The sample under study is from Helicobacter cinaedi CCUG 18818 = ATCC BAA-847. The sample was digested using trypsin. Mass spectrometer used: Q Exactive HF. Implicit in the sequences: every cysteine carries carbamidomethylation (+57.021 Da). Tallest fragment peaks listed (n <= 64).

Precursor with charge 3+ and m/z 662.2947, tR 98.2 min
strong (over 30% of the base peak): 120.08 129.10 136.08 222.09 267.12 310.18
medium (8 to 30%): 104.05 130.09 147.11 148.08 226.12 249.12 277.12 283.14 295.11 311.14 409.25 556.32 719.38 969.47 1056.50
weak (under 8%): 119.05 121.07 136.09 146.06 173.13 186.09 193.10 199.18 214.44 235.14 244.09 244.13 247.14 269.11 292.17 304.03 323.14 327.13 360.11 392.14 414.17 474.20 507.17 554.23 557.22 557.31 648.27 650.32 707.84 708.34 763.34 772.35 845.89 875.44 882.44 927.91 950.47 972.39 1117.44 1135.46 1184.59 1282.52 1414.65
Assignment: MYFEDDKSSYYFVYK (confidence 99%)
Mods: none
Elemental formula: C95H125N17O28S
Intensity explained: 79%
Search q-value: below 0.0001
Precursor neutral mass: 1983.862 Da
Residues whose order the peaks leave open: M1-Y2
Fragment annotation: Imm-M at 104.05 | Imm-F at 120.08 | y1-H2O at 129.10 | y1-NH3 at 130.09 | Imm-Y at 136.08 | y1 at 147.11 | internal DK at 244.13 | internal FV at 247.14 | internal FE-CO at 249.12 | a2 at 267.12 | internal FE at 277.12 | internal YF-CO at 283.14 | y2-H2O at 292.17 | b2 at 295.11 | y2 at 310.18 | internal YF at 311.14 | internal YY at 327.13 | internal EDD at 360.11 | internal FED at 392.14 | y3 at 409.25 | internal SYY at 414.17 | internal YYF at 474.20 | internal FEDD at 507.17 | y4 at 556.32 | y10++ at 650.32 | y11++ at 707.84 | y11++ isotope at 708.34 | y5 at 719.38 | y12-H2O++ at 763.34 | y12++ at 772.35 | y13++ at 845.89 | y6 at 882.44 | y7 at 969.47 | y8 at 1056.50 | y9 at 1184.59 | y11 at 1414.65